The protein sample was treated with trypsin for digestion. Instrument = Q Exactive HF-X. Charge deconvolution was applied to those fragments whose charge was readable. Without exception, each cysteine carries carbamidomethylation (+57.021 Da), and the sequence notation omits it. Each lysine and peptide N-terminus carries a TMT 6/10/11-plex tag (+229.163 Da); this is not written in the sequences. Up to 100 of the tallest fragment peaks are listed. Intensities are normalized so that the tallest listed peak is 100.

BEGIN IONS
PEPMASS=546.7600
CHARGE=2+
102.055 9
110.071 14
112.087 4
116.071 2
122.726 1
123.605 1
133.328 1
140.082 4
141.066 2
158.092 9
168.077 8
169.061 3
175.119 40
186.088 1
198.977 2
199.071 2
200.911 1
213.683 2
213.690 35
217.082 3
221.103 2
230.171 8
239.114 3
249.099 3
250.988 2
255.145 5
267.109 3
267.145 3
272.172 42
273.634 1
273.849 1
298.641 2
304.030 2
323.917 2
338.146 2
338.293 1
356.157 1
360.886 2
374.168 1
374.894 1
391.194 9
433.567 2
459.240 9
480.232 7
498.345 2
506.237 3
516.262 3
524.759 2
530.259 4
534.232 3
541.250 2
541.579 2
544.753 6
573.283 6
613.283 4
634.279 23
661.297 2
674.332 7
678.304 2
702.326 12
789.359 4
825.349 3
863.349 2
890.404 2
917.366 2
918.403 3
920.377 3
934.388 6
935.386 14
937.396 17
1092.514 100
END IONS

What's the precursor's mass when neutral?
A neutral mass of 1091.505 Da follows from (m/z − 1.00728) × 2.

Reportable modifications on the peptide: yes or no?
No modification to report.

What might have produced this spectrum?
* GGDGGESER | very high

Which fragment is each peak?
175.119 = y1 +R, 391.194 = y3 +SE, 634.279 = y6 +GGE, 459.240 = b3 +GGD, 516.262 = b4 +G, 573.283 = b5 +G, 702.326 = b6 +E, 789.359 = b7 +S, 918.403 = b8 +E, 158.092 = y1-NH3, 374.168 = y3-NH3, 674.332 = a6, 890.404 = a8, 1092.514 = precursor, 102.055 = immonium E, 112.087 = immonium R-NH3, 230.171 = tag ion

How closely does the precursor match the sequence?
The computed m/z is 546.7596; the error is therefore +0.8 ppm.

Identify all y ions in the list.
y1, y3 and y6.